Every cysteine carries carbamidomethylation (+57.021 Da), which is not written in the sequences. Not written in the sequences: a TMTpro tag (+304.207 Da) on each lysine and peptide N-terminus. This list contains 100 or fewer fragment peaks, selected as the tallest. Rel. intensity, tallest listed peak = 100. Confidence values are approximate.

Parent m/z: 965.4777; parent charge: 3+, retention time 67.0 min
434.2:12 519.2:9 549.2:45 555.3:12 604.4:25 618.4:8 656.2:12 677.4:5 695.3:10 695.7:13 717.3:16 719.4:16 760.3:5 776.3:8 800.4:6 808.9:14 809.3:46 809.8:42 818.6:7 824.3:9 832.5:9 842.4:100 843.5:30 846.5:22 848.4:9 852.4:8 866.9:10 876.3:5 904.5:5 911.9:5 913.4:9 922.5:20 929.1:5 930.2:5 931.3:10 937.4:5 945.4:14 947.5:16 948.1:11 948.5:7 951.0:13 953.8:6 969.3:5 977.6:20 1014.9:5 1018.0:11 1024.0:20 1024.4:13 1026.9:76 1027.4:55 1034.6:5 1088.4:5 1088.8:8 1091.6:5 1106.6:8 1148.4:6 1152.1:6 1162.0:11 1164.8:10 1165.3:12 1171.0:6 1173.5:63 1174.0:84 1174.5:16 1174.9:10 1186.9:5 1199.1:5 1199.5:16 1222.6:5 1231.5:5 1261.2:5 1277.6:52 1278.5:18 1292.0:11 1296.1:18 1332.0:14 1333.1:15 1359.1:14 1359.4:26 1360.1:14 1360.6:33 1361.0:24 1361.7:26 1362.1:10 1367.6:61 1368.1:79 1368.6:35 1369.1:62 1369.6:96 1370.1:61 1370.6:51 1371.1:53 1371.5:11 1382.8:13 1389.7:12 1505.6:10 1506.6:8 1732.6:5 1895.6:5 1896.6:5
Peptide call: EDGLEEGQDVEKDWTGWHR
How sure: very strong, 99%
Alternatives: nothing close
Theoretical neutral mass: 2893.4128 Da; Error: -0.5 ppm; Taxon: Streptomyces formicae
Labelled peaks:
mz,ion
555.3,y4
656.2,y5
842.4,y6
1389.7,y8
695.7,y8^2
809.3,y10^2
866.9,y11^2
931.3,y12^2
1024.0,y14^2
1088.8,y15^2
1174.0,y17^2
434.2,b1
549.2,b2
719.4,b4
848.4,b5
977.6,b6
1034.6,b7
1277.6,b9
1505.6,b11
1026.9,b13^2
1199.5,b16^2
1292.0,b17^2
1360.6,b18^2
824.3,y6-H2O
800.4,y10-H2O^2
1164.8,y17-H2O^2
1018.0,b13-H2O^2
843.5,y6 M+1
1278.5,b9 M+1
1506.6,b11 M+1

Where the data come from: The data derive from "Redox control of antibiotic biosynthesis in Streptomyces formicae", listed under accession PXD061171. The material is from Streptomyces formicae. Conditions of this sample: material: whole-cell biomass; medium: SFM agar; time: 5 days growth. Digestion: trypsin. Setup: Orbitrap Eclipse, CID. Fragment masses are of low resolution, good to about 0.5 m/z.